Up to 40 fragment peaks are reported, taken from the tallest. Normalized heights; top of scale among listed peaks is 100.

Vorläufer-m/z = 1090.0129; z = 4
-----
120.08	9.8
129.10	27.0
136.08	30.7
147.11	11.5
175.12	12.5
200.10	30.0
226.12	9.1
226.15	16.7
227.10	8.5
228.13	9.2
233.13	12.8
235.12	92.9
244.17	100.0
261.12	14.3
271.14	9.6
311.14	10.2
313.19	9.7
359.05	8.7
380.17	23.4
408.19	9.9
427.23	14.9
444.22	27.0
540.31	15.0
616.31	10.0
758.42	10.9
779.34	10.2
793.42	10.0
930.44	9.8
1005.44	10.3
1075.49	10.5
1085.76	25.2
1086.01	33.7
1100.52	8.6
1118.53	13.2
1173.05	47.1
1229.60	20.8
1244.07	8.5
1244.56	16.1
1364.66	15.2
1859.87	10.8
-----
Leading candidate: HPYFYAPELLYYANKYNGVFQEC[Carbamidomethyl]C[Carbamidomethyl]QAEDKGAC[Carbamidomethyl]LLPK, fairly confident
Elemental formula: C199H286N48O57S3
Calculated mass: 4356.0119 Da
Backbone bonds with an ion: 9 of 35
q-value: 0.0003
Protein: Albumin (ALB, P02769)
Species: Bos taurus
Observed mass: 4356.022 Da
Stretches of unproven order: H1-P2, Y3-A6, P7-E8, Y11-K15, Y16-K29, G30-L34
Ion assignments:
- 120.08: imm F
- 129.10: y1-H2O
- 136.08: imm Y
- 147.11: y1
- 200.10: internal QA
- 226.15: y2-H2O
- 227.10: internal PE
- 233.13: internal PY-CO
- 235.12: b2
- 244.17: y2
- 261.12: internal PY
- 271.14: internal NGV
- 311.14: internal YF
- 380.17: b3-H2O
- 408.19: internal PYF
- 616.31: b10^2+
- 758.42: y7
- 779.34: b6
- 1005.44: b8
- 1085.76: parent-NH3^4+
- 1086.01: parent-NH3^4+ isotope
- 1100.52: b9-H2O
- 1118.53: b9
- 1244.07: y21^2+

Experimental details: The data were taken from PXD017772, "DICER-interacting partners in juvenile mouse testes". The origin of the sample is Mus musculus. The sample: material: testis lysate; time: 17-18 days postpartum; treatment: anti-DICER immunoprecipitation; extract: immunoprecipitate, on-bead trypsin digest. Digestion enzyme: trypsin. Precursors were fragmented using HCD; instrument: Q Exactive HF-X.